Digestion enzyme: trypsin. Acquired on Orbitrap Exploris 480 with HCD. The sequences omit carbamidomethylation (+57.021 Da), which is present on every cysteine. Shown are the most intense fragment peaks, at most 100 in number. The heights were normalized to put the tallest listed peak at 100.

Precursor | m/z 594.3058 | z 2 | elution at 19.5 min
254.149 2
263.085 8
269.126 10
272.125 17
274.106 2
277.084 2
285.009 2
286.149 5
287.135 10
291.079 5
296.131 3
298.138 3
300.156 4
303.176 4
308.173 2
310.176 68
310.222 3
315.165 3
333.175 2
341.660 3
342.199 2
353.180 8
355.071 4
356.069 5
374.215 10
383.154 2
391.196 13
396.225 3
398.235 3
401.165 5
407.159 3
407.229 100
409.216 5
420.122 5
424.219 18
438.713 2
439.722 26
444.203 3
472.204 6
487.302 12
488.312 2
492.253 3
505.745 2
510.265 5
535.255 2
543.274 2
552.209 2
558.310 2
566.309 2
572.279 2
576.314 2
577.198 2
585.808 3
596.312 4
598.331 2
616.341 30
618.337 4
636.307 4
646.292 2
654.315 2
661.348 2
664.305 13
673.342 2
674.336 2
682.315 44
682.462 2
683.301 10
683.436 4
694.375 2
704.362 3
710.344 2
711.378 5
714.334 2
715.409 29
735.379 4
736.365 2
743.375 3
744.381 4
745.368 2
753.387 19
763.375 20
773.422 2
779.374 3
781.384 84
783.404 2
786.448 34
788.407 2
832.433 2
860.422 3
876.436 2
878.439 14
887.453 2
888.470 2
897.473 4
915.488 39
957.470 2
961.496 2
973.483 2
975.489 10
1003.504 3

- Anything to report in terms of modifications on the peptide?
  No, none.

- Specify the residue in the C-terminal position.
  P, proline.

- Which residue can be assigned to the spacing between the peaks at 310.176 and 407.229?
  A residue mass of 97.053, that of proline (P), matches the observed gap of 97.053.

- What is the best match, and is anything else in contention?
  HASLTGDVPPPP (prob. 99%)

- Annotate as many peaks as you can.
  272.13: GDV internal; 296.13: b3+; 310.18: y3+; 341.66: b7++; 391.20: b8++; 407.23: y4+; 409.22: b4+; 439.72: b9++; 492.25: b5-H2O+; 510.27: b5+; 654.32: a7+; 664.31: b7-H2O+; 682.32: b7+; 753.39: a8+; 763.38: b8-H2O+; 781.38: b8+; 860.42: b9-H2O+; 878.44: b9+; 957.47: b10-H2O+; 961.50: y10-H2O+; 975.49: b10+